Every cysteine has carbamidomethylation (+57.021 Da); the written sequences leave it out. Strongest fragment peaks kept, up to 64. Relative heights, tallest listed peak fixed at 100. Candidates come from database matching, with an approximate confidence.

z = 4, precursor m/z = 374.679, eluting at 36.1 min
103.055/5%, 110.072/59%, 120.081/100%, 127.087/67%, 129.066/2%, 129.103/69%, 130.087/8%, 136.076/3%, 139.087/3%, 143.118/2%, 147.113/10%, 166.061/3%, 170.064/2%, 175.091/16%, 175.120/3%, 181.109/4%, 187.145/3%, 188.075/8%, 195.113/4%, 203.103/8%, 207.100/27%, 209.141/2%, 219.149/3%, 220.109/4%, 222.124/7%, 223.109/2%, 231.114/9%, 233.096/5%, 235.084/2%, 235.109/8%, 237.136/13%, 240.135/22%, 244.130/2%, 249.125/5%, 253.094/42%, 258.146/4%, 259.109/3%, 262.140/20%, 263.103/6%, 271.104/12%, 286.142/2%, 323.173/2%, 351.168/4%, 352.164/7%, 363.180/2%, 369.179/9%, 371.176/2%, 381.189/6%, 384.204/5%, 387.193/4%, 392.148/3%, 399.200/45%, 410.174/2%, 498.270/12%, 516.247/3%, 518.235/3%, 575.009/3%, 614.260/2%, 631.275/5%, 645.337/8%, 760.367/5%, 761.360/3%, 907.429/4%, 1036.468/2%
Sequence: AMEKEFDFVHDK - 99%
PTMs: none | Monoisotopic mass: 1494.6813 Da | Explained intensity: 67% | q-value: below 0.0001 | From protein: 2',3'-cyclic-nucleotide 2'-phosphodiesterase/3'-nucleotidase (HMPREF9195_00555, A0AA87TFS9) | Protein positions: 349-360 | Stretches of unproven order: A1-K4
Peak labels: immonium H at 110.072; immonium F at 120.081; y1-H2O at 129.103; y1-NH3 at 130.087; y1 at 147.113; a2 at 175.091; internal VH-CO at 209.141; internal FD-CO at 235.109; internal VH at 237.136; internal EK-H2O at 240.135; y2-H2O at 244.130; internal HD at 253.094; internal EK at 258.146; y2 at 262.140; internal FD at 263.103; y5++ at 323.173; internal VHD at 352.164; y3-H2O at 381.189; internal FVH at 384.204; internal EFD at 392.148; y3 at 399.200; internal FDF at 410.174; y4 at 498.270; y5 at 645.337; y6 at 760.367; y7 at 907.429; y8 at 1036.468

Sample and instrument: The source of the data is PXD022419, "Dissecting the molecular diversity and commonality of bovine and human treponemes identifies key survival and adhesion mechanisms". Experimental condition: material: cell pellet. Proteolysis: trypsin. Tandem mass spectra were obtained on Q Exactive.